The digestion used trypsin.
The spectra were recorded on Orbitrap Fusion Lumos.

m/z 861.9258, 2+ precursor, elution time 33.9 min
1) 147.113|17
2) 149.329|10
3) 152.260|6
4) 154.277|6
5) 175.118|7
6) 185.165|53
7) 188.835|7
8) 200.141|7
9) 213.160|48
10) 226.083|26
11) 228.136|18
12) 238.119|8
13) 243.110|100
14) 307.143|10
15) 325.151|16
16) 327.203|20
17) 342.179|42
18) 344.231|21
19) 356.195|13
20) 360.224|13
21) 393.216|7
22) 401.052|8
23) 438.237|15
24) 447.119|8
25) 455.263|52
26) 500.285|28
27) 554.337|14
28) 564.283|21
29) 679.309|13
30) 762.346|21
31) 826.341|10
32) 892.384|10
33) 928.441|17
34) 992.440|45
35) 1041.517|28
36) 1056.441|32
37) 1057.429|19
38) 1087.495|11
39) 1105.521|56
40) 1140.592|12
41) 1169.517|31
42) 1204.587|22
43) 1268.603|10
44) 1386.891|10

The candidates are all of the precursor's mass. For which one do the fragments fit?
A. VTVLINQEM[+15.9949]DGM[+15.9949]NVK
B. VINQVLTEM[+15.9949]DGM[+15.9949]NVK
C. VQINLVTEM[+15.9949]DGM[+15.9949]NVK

Option B. In terms of matched b and y ions, the counts are 5 for A, 12 for B and 9 for C.

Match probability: 0.99
Annotation: 147.113: y1; 185.165: a2; 213.160: b2; 327.203: b3; 342.179: int NQV; 356.195: int INQ; 360.224: y3; 438.237: b4-NH3; 455.263: b4; 500.285: y5-CH4SO; 554.337: b5; 564.283: y5; 679.309: y6; 762.346: y7-CH4SO; 826.341: y7; 992.440: y9-CH4SO; 1056.441: y9; 1105.521: y10-CH4SO; 1169.517: y10; 1204.587: y11-CH4SO; 1268.603: y11